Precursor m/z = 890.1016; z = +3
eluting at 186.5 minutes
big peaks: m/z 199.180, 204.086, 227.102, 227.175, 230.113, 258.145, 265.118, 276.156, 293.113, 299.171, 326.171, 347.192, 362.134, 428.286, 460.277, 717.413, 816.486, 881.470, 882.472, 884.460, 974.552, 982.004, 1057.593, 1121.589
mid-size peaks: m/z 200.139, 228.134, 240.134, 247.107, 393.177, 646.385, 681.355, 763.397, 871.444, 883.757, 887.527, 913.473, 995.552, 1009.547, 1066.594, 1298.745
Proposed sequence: EYSPEVHSAVDK(cm)FM(ox)SAVASVLAEK
Reliability: 0.35
Other candidates: none of these - 0.65
Peak annotations: {"y2": 276.156, "y3": 347.192, "y4": 460.277, "y7": 717.413, "y8": 816.486, "y9": 887.527, "y10": 974.552, "y11": 1121.589, "b2": 293.113, "y2-H2O": 258.145, "y11-CH4SO": 1057.593, "b3-H2O": 362.134, "a2": 265.118, "int. PEV": 326.171}

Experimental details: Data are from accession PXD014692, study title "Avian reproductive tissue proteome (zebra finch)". The material is from Taeniopygia guttata. Gonads dounced in RIPA buffer, 150 µg protein run on NuPAGE gel, 4 molecular-weight fractions per sample, in-gel trypsin digestion, StageTip desalting; EASY-nLC 1200 C18 215-min gradient, Q Exactive HF Top20 DDA, MaxQuant LFQ. Conditions of this sample: run type: fraction series; extract: RIPA buffer protein extract, SDS-PAGE in-gel tryptic digest. The digestion used trypsin. Fragmented using HCD.